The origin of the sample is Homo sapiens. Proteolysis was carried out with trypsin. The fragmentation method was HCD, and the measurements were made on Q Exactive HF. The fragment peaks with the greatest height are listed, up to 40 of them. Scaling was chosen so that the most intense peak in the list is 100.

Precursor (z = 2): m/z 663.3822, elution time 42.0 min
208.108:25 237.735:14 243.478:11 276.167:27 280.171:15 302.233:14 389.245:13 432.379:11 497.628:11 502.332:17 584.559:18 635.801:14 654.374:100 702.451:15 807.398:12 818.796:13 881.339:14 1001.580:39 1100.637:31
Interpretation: QPVGGGQK[Lactyl]LLTR 75%
What each peak is:
208.108 25 b2-H2O
237.735 14 unknown
243.478 11 unknown
276.167 27 y2
280.171 15 unknown
302.233 14 unknown
389.245 13 y3
432.379 11 unknown
497.628 11 unknown
502.332 17 y4
584.559 18 unknown
635.801 14 unknown
654.374 100 precursor-H2O 2+
702.451 15 y5
807.398 12 b8-NH3
818.796 13 unknown
881.339 14 unknown
1001.580 39 y9
1100.637 31 y10